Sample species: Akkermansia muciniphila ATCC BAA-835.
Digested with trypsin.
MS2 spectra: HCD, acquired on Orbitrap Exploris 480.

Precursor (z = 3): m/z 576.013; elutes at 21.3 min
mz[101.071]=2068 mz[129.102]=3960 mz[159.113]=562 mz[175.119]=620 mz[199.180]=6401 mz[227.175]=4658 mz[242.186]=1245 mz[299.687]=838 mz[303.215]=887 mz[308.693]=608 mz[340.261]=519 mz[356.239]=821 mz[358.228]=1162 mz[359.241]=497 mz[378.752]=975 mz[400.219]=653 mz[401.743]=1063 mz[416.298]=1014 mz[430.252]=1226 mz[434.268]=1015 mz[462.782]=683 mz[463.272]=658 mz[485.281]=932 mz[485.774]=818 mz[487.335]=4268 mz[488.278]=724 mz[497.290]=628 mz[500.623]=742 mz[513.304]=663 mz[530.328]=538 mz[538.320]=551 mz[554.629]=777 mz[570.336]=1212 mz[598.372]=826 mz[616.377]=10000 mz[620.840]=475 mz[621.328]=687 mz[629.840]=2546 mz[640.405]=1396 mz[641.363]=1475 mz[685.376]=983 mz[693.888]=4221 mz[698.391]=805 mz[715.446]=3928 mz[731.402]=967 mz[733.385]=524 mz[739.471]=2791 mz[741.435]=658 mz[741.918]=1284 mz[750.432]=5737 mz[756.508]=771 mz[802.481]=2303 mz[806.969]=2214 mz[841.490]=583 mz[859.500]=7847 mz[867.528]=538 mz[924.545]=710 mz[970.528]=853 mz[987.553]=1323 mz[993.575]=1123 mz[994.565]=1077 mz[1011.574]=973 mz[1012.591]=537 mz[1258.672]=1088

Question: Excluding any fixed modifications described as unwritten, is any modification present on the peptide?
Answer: No, none to report.

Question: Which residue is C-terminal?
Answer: It is lysine (K).

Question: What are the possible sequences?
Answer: ILLKGDVQGSVEAIRK - 99%

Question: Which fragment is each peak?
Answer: imm. Q = 101.071; y1-H2O = 129.102; a2 = 199.180; b2 = 227.175; LK internal = 242.186; y5-H2O(2+) = 299.687; y2 = 303.215; y5(2+) = 308.693; b3 = 340.261; y6(2+) = 358.228; KGDV internal = 400.219; y7(2+) = 401.743; y3 = 416.298; y8(2+) = 430.252; b8(2+) = 434.268; b9(2+) = 462.782; y9-H2O(2+) = 485.281; y9-NH3(2+) = 485.774; y4 = 487.335; b10-H2O(2+) = 497.290; y14(3+) = 500.623; y15(3+) = 538.320; precursor-NH3(3+) = 570.336; y5-H2O = 598.372; y5 = 616.377; y12-H2O(2+) = 620.840; y12-NH3(2+) = 621.328; y12(2+) = 629.840; b6 = 640.405; y13-NH3(2+) = 685.376; y13(2+) = 693.888; y6 = 715.446; b7 = 739.471; y14-H2O(2+) = 741.435; y14-NH3(2+) = 741.918; y14(2+) = 750.432; y7 = 802.481; y15(2+) = 806.969; y8-H2O = 841.490; y8 = 859.500; b8 = 867.528; b9 = 924.545; y9-NH3 = 970.528; y9 = 987.553; b10-H2O = 993.575; b10-NH3 = 994.565; b10 = 1011.574; y12 = 1258.672